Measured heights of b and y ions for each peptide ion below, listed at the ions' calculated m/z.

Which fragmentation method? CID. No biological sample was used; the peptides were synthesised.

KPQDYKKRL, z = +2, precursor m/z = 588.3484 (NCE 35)
226.155,170 "b2"; 235.124,20 "b4 2+"; 272.700,20 "y4 2+"; 288.203,140 "y2"; 354.214,70 "b3"; 416.298,70 "y3"; 469.241,290 "b4"; 475.775,120 "y7 2+";
522.801,669 "b8 2+"; 524.301,999 "y8 2+"; 544.393,80 "y4"; 632.304,50 "b5"; 707.456,589 "y5"; 760.399,30 "b6"; 822.483,200 "y6"; 888.494,60 "b7";
950.542,300 "y7"; 1047.595,270 "y8"

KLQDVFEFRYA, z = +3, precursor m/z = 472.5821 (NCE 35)
242.186,20 "b2"; 243.140,10 "b4 2+"; 253.118,60 "y2"; 278.648,290 "y4 2+"; 292.674,90 "b5 2+"; 343.169,220 "y5 2+"; 366.208,300 "b6 2+"; 370.245,100 "b3";
409.219,140 "y3"; 416.703,789 "y6 2+"; 430.729,569 "b7 2+"; 466.237,20 "y7 2+"; 485.272,120 "b4"; 504.263,50 "b8 2+"; 523.751,50 "y8 2+"; 556.288,839 "y4";
582.314,200 "b9 2+"; 584.340,999 "b5"; 587.780,20 "y9 2+"; 644.322,10 "y10 2+"; 663.846,280 "b10 2+"; 685.330,679 "y5"; 731.409,250 "b6"; 832.399,140 "y6";
860.451,60 "b7"

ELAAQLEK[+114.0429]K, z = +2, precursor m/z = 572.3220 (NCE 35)
243.134,130 "b2"; 314.171,170 "b3"; 380.222,40 "y5 2+"; 385.208,70 "b4"; 389.251,569 "y2"; 415.740,200 "y6 2+"; 451.259,669 "y7 2+"; 499.269,50 "b8 2+";
507.801,110 "y8 2+"; 513.267,160 "b5"; 518.293,669 "y3"; 626.351,150 "b6"; 631.377,999 "y4"; 755.393,210 "b7"; 759.436,559 "y5"; 830.473,430 "y6";
901.510,470 "y7"; 997.531,200 "b8"

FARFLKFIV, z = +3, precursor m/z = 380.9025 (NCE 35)
118.086,70 "y1"; 219.113,20 "b2"; 231.170,10 "y2"; 310.213,10 "y5 2+"; 318.187,30 "b5 2+"; 455.769,80 "b7 2+"; 461.797,110 "y7 2+"; 497.316,490 "y8 2+";
506.334,60 "y4"; 512.311,999 "b8 2+"; 522.282,10 "b4"; 635.366,130 "b5"; 763.461,60 "b6"

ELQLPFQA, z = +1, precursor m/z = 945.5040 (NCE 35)
371.193,40 "b3"; 462.235,999 "y4"; 484.277,40 "b4"; 575.319,140 "y5"; 581.329,10 "b5"; 703.377,80 "y6"; 728.398,110 "b6"; 856.456,420 "b7"

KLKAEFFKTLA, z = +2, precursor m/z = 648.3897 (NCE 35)
242.186,60 "b2"; 304.187,20 "y3"; 359.218,10 "b6 2+"; 370.281,30 "b3"; 432.282,50 "y4"; 432.753,20 "b7 2+"; 441.318,30 "b4"; 496.800,60 "b8 2+";
527.800,170 "y9 2+"; 547.324,220 "b9 2+"; 570.361,130 "b5"; 579.350,60 "y5"; 584.342,50 "y10 2+"; 603.866,999 "b10 2+"; 717.429,80 "b6"; 726.419,90 "y6";
855.461,70 "y7"; 864.498,90 "b7"; 926.498,150 "y8"; 992.593,160 "b8"; 1054.593,200 "y9"; 1093.641,40 "b9"

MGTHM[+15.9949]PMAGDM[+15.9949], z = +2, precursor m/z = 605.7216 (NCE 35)
281.080,171 "y2"; 338.102,357 "y3"; 409.139,542 "y4"; 427.176,114 "b4"; 437.174,29 "b8 2+"; 511.691,57 "y9 2+"; 523.199,300 "b10 2+"; 540.179,114 "y5";
574.211,999 "b5"; 637.232,628 "y6"; 671.264,29 "b6"; 784.267,157 "y7"; 802.304,599 "b7"; 873.342,799 "b8"; 921.326,29 "y8"; 930.363,185 "b9";
1022.374,14 "y9"; 1045.390,500 "b10"; 1079.396,29 "y10"

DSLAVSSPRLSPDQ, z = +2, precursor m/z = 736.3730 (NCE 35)
262.103,20 "y2"; 316.150,80 "b3"; 359.156,310 "y3"; 387.187,250 "b4"; 446.188,70 "y4"; 486.256,280 "b5"; 543.283,120 "y10 2+"; 557.299,30 "b11 2+";
559.272,30 "y5"; 573.288,150 "b6"; 578.801,40 "y11 2+"; 605.825,20 "b12 2+"; 635.344,80 "y12 2+"; 660.320,100 "b7"; 663.338,120 "b13 2+"; 678.859,40 "y13 2+";
715.373,30 "y6"; 812.426,569 "y7"; 899.458,509 "y8"; 913.474,50 "b9"; 986.490,999 "y9"; 1026.558,110 "b10"; 1085.559,290 "y10"; 1113.590,539 "b11";
1156.596,90 "y11"; 1325.670,100 "b13"

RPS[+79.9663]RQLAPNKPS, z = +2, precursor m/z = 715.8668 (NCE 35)
203.103,20 "y2"; 254.161,390 "b2"; 331.198,30 "y3"; 421.160,30 "b3"; 427.740,10 "y8 2+"; 445.241,10 "y4"; 505.791,30 "y9 2+"; 542.293,679 "y5";
550.772,90 "b9 2+"; 577.261,50 "b4"; 589.290,20 "y10 2+"; 613.330,250 "y6"; 614.819,799 "b10 2+"; 637.816,160 "y11 2+"; 663.346,250 "b11 2+"; 726.414,20 "y7";
818.403,280 "b6"; 854.473,30 "y8"; 889.440,999 "b7"; 1010.574,80 "y9"; 1100.536,70 "b9"; 1177.573,320 "y10"